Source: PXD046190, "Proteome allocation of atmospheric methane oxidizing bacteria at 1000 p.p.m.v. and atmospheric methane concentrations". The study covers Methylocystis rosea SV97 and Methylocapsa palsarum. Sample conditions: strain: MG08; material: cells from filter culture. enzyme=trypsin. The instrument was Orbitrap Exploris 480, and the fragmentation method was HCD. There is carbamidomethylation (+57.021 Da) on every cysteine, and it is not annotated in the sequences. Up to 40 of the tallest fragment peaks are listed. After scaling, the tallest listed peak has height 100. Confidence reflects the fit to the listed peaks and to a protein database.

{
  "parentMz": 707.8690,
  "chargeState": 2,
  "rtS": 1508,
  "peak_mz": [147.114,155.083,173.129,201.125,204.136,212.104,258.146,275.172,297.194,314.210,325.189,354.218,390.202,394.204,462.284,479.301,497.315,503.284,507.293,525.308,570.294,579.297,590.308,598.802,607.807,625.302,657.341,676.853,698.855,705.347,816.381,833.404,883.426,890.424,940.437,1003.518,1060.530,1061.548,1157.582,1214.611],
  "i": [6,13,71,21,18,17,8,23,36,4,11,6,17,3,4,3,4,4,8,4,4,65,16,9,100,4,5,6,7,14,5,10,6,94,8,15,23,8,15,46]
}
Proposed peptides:
* TVGPGLGQDSIDAGK (prob. 0.99)
Formula: C59H99N17O23
Theoretical neutral mass: 1413.7100 Da
Precursor error: +9.5 ppm
Neutral mass: 1413.723 Da
Fragment ions: 147.114 = y1, 155.083 = internal GP, 173.129 = a2, 201.125 = b2, 204.136 = y2, 212.104 = internal GPG, 258.146 = b3, 275.172 = y3, 325.189 = internal GPGL, 390.202 = y4, 497.315 = a6, 503.284 = y5, 507.293 = b6-H2O, 525.308 = b6, 570.294 = y12-H2O++, 579.297 = y12++, 590.308 = y6, 598.802 = y13-H2O++, 607.807 = y13++, 657.341 = y14++, 698.855 = p-H2O++, 705.347 = y7, 816.381 = y8-NH3, 833.404 = y8, 890.424 = y9, 1003.518 = y10, 1060.530 = y11, 1157.582 = y12, 1214.611 = y13